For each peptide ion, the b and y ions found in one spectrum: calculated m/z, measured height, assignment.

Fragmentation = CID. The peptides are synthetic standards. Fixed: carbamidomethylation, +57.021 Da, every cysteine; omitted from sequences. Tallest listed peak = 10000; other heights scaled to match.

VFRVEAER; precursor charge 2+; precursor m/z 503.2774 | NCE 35
175.119 , 4421 y(1)
247.144 , 574 b(2)
302.158 , 57 y(5)^2+
304.162 , 383 y(2)
316.182 , 47 b(5)^2+
351.700 , 100 b(6)^2+
375.199 , 6460 y(3)
380.209 , 1030 y(6)^2+
403.245 , 2145 b(3)
416.222 , 515 b(7)^2+
453.743 , 1033 y(7)^2+
504.241 , 18 y(4)
603.310 , 5376 y(5)
631.356 , 5991 b(5)
702.393 , 1796 b(6)
759.411 , 126 y(6)
831.436 , 10000 b(7)
906.479 , 20 y(7)

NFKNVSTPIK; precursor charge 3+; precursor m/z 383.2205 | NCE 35
147.113 , 370 y(1)
179.128 , 887 y(3)^2+
229.652 , 952 y(4)^2+
252.632 , 187 b(4)^2+
260.197 , 76 y(2)
262.119 , 1893 b(2)
273.168 , 511 y(5)^2+
302.166 , 1610 b(5)^2+
345.682 , 7705 b(6)^2+
357.250 , 8628 y(3)
390.214 , 86 b(3)
396.206 , 849 b(7)^2+
443.771 , 10000 y(8)^2+
458.297 , 8940 y(4)
501.274 , 313 b(9)^2+
504.257 , 1160 b(4)
517.306 , 3857 y(9)^2+
545.329 , 4246 y(5)
603.325 , 1464 b(5)
644.398 , 106 y(6)
690.357 , 334 b(6)
758.441 , 251 y(7)
791.405 , 293 b(7)

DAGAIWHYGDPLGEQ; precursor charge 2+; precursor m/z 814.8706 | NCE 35
244.093 , 246 b(3)
276.119 , 109 y(2)
315.130 , 1112 b(4)
333.140 , 474 y(3)
376.180 , 5 b(7)^2+
428.214 , 1014 b(5)
446.225 , 96 y(4)
457.711 , 6 b(8)^2+
486.222 , 19 b(9)^2+
508.228 , 54 y(9)^2+
543.277 , 4709 y(5)
592.262 , 137 b(11)^2+
601.267 , 93 y(10)^2+
614.293 , 1081 b(6)
648.804 , 1230 b(12)^2+
657.809 , 1377 y(11)^2+
658.304 , 1377 y(6)
677.315 , 860 b(13)^2+
693.328 , 161 y(12)^2+
715.326 , 366 y(7)
721.839 , 1039 y(13)^2+
741.836 , 10000 b(14)^2+
751.352 , 1048 b(7)
757.357 , 162 y(14)^2+
878.389 , 803 y(8)
914.416 , 762 b(8)
971.437 , 1378 b(9)
1015.448 , 1797 y(9)
1086.464 , 7515 b(10)
1183.517 , 488 b(11)
1201.527 , 2976 y(10)
1296.601 , 4158 b(12)
1314.611 , 927 y(11)
1353.622 , 959 b(13)
1385.648 , 83 y(12)
1442.670 , 33 y(13)
1482.665 , 1968 b(14)

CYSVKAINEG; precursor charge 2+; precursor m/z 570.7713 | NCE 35
205.082 , 745 y(2)
316.174 , 52 y(6)^2+
319.125 , 2236 y(3)
324.101 , 3354 b(2)
355.171 , 126 b(6)^2+
409.224 , 76 y(8)^2+
411.133 , 1852 b(3)
432.209 , 524 y(4)
468.734 , 934 b(8)^2+
490.756 , 193 y(9)^2+
503.246 , 907 y(5)
510.202 , 1689 b(4)
533.255 , 9360 b(9)^2+
631.341 , 3254 y(6)
638.297 , 580 b(5)
709.334 , 841 b(6)
730.409 , 2058 y(7)
817.441 , 10000 y(8)
822.418 , 6582 b(7)
936.461 , 3049 b(8)
980.505 , 191 y(9)
1065.503 , 7 b(9)

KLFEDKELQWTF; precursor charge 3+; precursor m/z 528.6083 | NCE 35
166.086 , 1373 y(1)
195.131 , 5 b(3)^2+
242.186 , 103 b(2)
267.134 , 775 y(2)
381.213 , 62 b(6)^2+
389.255 , 129 b(3)
445.735 , 152 b(7)^2+
453.213 , 1899 y(3)
476.250 , 16 y(7)^2+
502.277 , 1727 b(8)^2+
518.297 , 194 b(4)
566.306 , 3679 b(9)^2+
581.272 , 692 y(4)
598.285 , 16 y(9)^2+
633.324 , 203 b(5)
659.346 , 2271 b(10)^2+
671.819 , 11 y(10)^2+
694.356 , 36 y(5)
709.869 , 10000 b(11)^2+
728.361 , 61 y(11)^2+
761.419 , 28 b(6)
823.398 , 46 y(6)
890.462 , 48 b(7)
1003.546 , 8 b(8)
1131.604 , 4 b(9)

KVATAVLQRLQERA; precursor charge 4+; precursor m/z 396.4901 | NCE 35
150.108 , 3 b(3)^2+
188.103 , 2 y(3)^2+
200.631 , 24 b(4)^2+
228.171 , 17 b(2)
236.150 , 17 b(5)^2+
246.156 , 11 y(2)
252.132 , 12 y(4)^2+
258.152 , 8 y(6)^3+
285.684 , 500 b(6)^2+
299.208 , 31 b(3)
300.839 , 184 y(7)^3+
323.206 , 113 b(9)^3+
338.533 , 2959 y(8)^3+
342.226 , 616 b(7)^2+
360.901 , 47 b(10)^3+
371.556 , 2101 y(9)^3+
375.199 , 112 y(3)
386.725 , 372 y(6)^2+
400.255 , 54 b(4)
406.255 , 48 b(8)^2+
428.918 , 32 y(11)^3+
446.602 , 16 b(12)^3+
450.754 , 5742 y(7)^2+
471.293 , 2871 b(5)
484.306 , 101 b(9)^2+
485.619 , 38 y(13)^3+
498.635 , 37 b(13)^3+
503.257 , 59 y(4)
507.296 , 10000 y(8)^2+
540.848 , 31 b(10)^2+
556.830 , 559 y(9)^2+
570.361 , 1763 b(6)
592.349 , 55 y(10)^2+
616.341 , 45 y(5)
642.873 , 12 y(11)^2+
669.399 , 1 b(12)^2+
678.391 , 7 y(12)^2+
683.445 , 37 b(7)
772.442 , 1 y(6)
811.504 , 1 b(8)

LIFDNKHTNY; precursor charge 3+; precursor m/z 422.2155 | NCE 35
182.081 , 370 y(1)
227.175 , 825 b(2)
296.124 , 28 y(2)
331.666 , 103 y(5)^2+
366.208 , 40 b(6)^2+
374.244 , 33 b(3)
388.688 , 237 y(6)^2+
397.172 , 35 y(3)
434.737 , 4 b(7)^2+
446.201 , 185 y(7)^2+
485.261 , 29 b(8)^2+
489.271 , 43 b(4)
519.736 , 10000 y(8)^2+
534.231 , 96 y(4)
542.283 , 270 b(9)^2+
576.278 , 890 y(9)^2+
603.314 , 11 b(5)
662.326 , 434 y(5)
731.409 , 13 b(6)
776.369 , 16 y(6)
891.396 , 10 y(7)
1038.464 , 1 y(8)

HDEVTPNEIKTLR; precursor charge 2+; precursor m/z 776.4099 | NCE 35
253.093 , 2076 b(2)
288.203 , 231 y(2)
340.156 , 86 b(6)^2+
380.240 , 41 y(6)^2+
382.136 , 1473 b(3)
389.251 , 623 y(3)
397.177 , 44 b(7)^2+
437.261 , 180 y(7)^2+
461.699 , 67 b(8)^2+
481.204 , 2810 b(4)
485.788 , 685 y(8)^2+
517.346 , 793 y(4)
518.241 , 322 b(9)^2+
536.311 , 369 y(9)^2+
582.252 , 2413 b(5)
582.288 , 2413 b(10)^2+
585.846 , 165 y(10)^2+
630.430 , 1807 y(5)
650.367 , 1818 y(11)^2+
679.305 , 210 b(6)
689.354 , 200 b(12)^2+
707.880 , 2629 y(12)^2+
759.472 , 1884 y(6)
793.348 , 156 b(7)
873.515 , 167 y(7)
922.390 , 695 b(8)
970.568 , 10000 y(8)
1035.474 , 486 b(9)
1071.616 , 8276 y(9)
1163.569 , 443 b(10)
1170.684 , 2827 y(10)
1264.617 , 89 b(11)
1299.727 , 3669 y(11)
1377.701 , 385 b(12)
1414.754 , 917 y(12)

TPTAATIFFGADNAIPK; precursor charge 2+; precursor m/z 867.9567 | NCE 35
244.166 , 559 y(2)
300.155 , 37 b(3)
357.250 , 575 y(3)
371.193 , 161 b(4)
393.211 , 3 y(8)^2+
428.287 , 117 y(4)
442.230 , 474 b(5)
540.280 , 17 y(10)^2+
542.330 , 639 y(5)
543.277 , 632 b(6)
647.346 , 14 y(12)^2+
656.361 , 1002 b(7)
657.357 , 1063 y(6)
718.383 , 24 y(14)^2+
728.394 , 1138 y(7)
785.415 , 6772 y(8)
803.430 , 835 b(8)
817.433 , 162 y(16)^2+
932.484 , 6108 y(9)
950.498 , 1353 b(9)
1007.520 , 366 b(10)
1078.557 , 496 b(11)
1079.552 , 8589 y(10)
1192.636 , 2206 y(11)
1193.584 , 993 b(12)
1293.684 , 2756 y(12)
1307.627 , 223 b(13)
1364.721 , 1063 y(13)
1378.664 , 1261 b(14)
1435.758 , 335 y(14)
1491.748 , 10000 b(15)
1536.806 , 186 y(15)
1588.801 , 30 b(16)

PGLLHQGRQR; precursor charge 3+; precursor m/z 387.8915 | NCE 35
152.092 , 6 y(2)^2+
155.081 , 801 b(2)
175.119 , 348 y(1)
230.143 , 62 y(3)^2+
258.654 , 255 y(4)^2+
259.658 , 131 b(5)^2+
268.166 , 874 b(3)
303.178 , 108 y(2)
322.683 , 713 y(5)^2+
323.687 , 200 b(6)^2+
352.198 , 202 b(7)^2+
381.250 , 1991 b(4)
391.212 , 125 y(6)^2+
430.248 , 164 b(8)^2+
447.754 , 3003 y(7)^2+
459.279 , 637 y(3)
494.278 , 744 b(9)^2+
504.297 , 3552 y(8)^2+
516.300 , 428 y(4)
518.309 , 312 b(5)
532.807 , 10000 y(9)^2+
644.359 , 56 y(5)
646.367 , 53 b(6)
703.389 , 22 b(7)
781.418 , 14 y(6)
859.490 , 5 b(8)

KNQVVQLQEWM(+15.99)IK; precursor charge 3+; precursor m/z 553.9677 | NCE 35
186.106 , 60 b(3)^2+
235.640 , 112 b(4)^2+
243.145 , 409 b(2)
260.197 , 810 y(2)
285.174 , 904 b(5)^2+
297.159 , 111 y(4)^2+
349.203 , 2686 b(6)^2+
361.681 , 575 y(5)^2+
371.204 , 735 b(3)
405.745 , 5083 b(7)^2+
407.232 , 2245 y(3)
425.710 , 2433 y(6)^2+
469.775 , 10000 b(8)^2+
470.272 , 10000 b(4)
482.252 , 3660 y(7)^2+
534.296 , 9678 b(9)^2+
546.281 , 4392 y(8)^2+
569.341 , 5049 b(5)
593.312 , 7236 y(4)
595.816 , 2236 y(9)^2+
627.336 , 1406 b(10)^2+
645.350 , 562 y(10)^2+
697.399 , 5469 b(6)
700.853 , 2615 b(11)^2+
709.379 , 274 y(11)^2+
722.354 , 9609 y(5)
757.395 , 6128 b(12)^2+
766.401 , 233 y(12)^2+
810.483 , 2225 b(7)
850.413 , 6270 y(6)
938.542 , 637 b(8)
963.497 , 2240 y(7)
1067.584 , 80 b(9)
1091.555 , 318 y(8)

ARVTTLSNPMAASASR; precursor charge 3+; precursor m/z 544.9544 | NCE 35
164.111 , 15 b(3)^2+
167.098 , 121 y(3)^2+
175.119 , 384 y(1)
228.146 , 300 b(2)
246.132 , 159 y(5)^2+
262.151 , 1002 y(2)
265.158 , 258 b(5)^2+
321.700 , 418 b(6)^2+
327.214 , 412 b(3)
333.188 , 2644 y(3)
347.171 , 557 y(7)^2+
365.216 , 553 b(7)^2+
395.697 , 8594 y(8)^2+
420.220 , 3784 y(4)
422.238 , 2676 b(8)^2+
428.262 , 644 b(4)
452.719 , 2590 y(9)^2+
470.764 , 2700 b(9)^2+
491.257 , 6772 y(5)
496.235 , 623 y(10)^2+
529.309 , 1230 b(5)
536.284 , 10000 b(10)^2+
552.777 , 274 y(11)^2+
562.294 , 8745 y(6)
571.803 , 3418 b(11)^2+
603.301 , 368 y(12)^2+
607.322 , 4082 b(12)^2+
642.393 , 4158 b(6)
650.838 , 2209 b(13)^2+
653.825 , 415 y(13)^2+
686.356 , 2283 b(14)^2+
693.335 , 1527 y(7)
703.359 , 1281 y(14)^2+
729.425 , 1824 b(7)
729.872 , 1824 b(15)^2+
781.409 , 129 y(15)^2+
790.388 , 3994 y(8)
843.468 , 4858 b(8)
904.431 , 265 y(9)
940.521 , 164 b(9)
991.463 , 231 y(10)
1071.562 , 93 b(10)
1142.599 , 33 b(11)